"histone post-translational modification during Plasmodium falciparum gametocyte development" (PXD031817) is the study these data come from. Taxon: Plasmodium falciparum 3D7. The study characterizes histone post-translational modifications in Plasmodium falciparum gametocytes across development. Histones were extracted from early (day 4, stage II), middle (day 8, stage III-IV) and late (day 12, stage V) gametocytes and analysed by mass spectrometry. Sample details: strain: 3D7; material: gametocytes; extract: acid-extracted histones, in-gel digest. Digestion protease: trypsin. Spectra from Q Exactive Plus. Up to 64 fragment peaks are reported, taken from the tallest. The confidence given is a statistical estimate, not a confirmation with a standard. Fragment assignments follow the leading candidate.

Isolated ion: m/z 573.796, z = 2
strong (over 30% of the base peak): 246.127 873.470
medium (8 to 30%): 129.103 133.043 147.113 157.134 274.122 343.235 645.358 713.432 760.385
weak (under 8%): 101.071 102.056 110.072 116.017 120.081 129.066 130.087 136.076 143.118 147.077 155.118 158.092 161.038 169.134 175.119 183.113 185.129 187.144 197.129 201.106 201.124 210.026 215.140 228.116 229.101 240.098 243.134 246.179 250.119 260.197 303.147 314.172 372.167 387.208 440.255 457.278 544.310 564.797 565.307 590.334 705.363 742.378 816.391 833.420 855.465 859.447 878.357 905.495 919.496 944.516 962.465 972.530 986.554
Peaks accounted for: y1 (147.113), y2 (246.179), y3 (343.235), y4 (457.278), y5 (544.310), y6 (645.358), y7 (760.385), y8 (873.470), y9 (986.554), b2 (274.122), b3 (387.208), y1-H2O (129.103), y1-NH3 (130.087), y4-NH3 (440.255), y7-H2O (742.378), y8-H2O (855.465), a1 (133.043), a2 (246.127), parent-H2O++ (564.797), int PV-CO (169.134), int PV (197.129)
ID: C(cam)ILDTSNPVK
Confidence: confident
Modifications: carbamidomethylation on C1; Chemical formula: C48H83N13O17S; Cleavages seen: 9 of 9; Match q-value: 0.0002; Protein: Ookinete surface protein P25 (PF3D7_1031000, Q7KQL2); Protein positions: 120-129; Stretches of unproven order: none